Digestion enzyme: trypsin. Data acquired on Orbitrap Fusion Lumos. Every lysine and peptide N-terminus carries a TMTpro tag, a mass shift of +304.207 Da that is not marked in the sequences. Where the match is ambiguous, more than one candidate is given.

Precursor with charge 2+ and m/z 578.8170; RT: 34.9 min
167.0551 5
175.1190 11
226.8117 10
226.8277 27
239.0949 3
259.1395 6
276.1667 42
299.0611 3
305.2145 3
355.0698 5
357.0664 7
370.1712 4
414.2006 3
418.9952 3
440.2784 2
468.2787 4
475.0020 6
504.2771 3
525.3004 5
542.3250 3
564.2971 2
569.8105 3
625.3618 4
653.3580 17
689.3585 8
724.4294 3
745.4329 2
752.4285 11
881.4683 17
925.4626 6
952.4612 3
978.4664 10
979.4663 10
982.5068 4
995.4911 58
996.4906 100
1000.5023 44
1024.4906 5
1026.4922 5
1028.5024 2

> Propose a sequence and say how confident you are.
YGQVETR 0.99

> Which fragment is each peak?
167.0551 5 ?
175.1190 11 y1+
226.8117 10 ?
226.8277 27 ?
239.0949 3 ?
259.1395 6 y2-NH3+
276.1667 42 y2+
299.0611 3 ?
305.2145 3 whole tag
355.0698 5 ?
357.0664 7 ?
370.1712 4 ?
414.2006 3 internal-GQVE
418.9952 3 ?
440.2784 2 a1+
468.2787 4 b1+
475.0020 6 ?
504.2771 3 y4+
525.3004 5 b2+
542.3250 3 ?
564.2971 2 ?
569.8105 3 parent-H2O++
625.3618 4 a3+
653.3580 17 b3+
689.3585 8 y6+
724.4294 3 a4+
745.4329 2 ?
752.4285 11 b4+
881.4683 17 b5+
925.4626 6 ?
952.4612 3 ?
978.4664 10 ?
979.4663 10 ?
982.5068 4 ?
995.4911 58 ?
996.4906 100 ?
1000.5023 44 ?
1024.4906 5 ?
1026.4922 5 ?
1028.5024 2 ?

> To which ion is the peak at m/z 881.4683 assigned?
Ion: b5+. m/z: 881.4683. Corresponds to the first 5 residues (YGQVE), charge 1+.

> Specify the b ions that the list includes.
b1, b2, b3, b4 and b5.

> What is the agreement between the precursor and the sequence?
The calculated value is m/z 578.8177, and the resulting error is -1.2 ppm.